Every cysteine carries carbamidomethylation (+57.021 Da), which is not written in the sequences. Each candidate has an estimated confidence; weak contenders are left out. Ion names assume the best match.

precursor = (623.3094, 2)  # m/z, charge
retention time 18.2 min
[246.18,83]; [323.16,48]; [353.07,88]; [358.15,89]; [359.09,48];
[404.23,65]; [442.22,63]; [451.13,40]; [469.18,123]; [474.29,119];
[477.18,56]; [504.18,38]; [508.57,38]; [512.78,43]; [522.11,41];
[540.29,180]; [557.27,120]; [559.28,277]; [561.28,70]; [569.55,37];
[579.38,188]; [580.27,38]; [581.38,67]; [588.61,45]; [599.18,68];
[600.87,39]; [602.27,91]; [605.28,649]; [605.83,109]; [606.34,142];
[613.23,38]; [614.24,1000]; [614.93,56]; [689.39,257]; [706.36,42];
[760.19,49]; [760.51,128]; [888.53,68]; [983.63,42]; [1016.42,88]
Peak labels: 246.18 [y(2) +AR], 474.29 [y(4) +DL], 602.27 [y(5) +Q], 689.39 [y(6) +S], 760.51 [y(7) +A], 888.53 [y(8) +Q], 1016.42 [y(9) +Q], 559.28 [y(10) 2+ +T], 358.15 [b(3) +QTQ], 557.27 [b(5) +QA], 469.18 [b(4)-NH3], 540.29 [b(5)-NH3], 614.24 [precursor-H2O 2+]
Assignment: QTQQASQDLAR
Certainty: 0.99
Formula: C49H84N18O20; Precursor error: -5.4 ppm; Source protein: Smr domain-containing protein (AB1Y20_014612, A0AB34IDY6); Order not shown by the fragments: D8-L9, A10-R11

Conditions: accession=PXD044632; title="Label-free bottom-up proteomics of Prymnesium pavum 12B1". organism=Prymnesium parvum. The sample: strain: 12B1; material: lyophilized cell pellet; extract: tryptic peptides (urea/SDS lysate). The digesting enzyme was trypsin. Instrument = Orbitrap Fusion; fragmentation = CID. The fragment scans are low resolution (about ±0.5 m/z).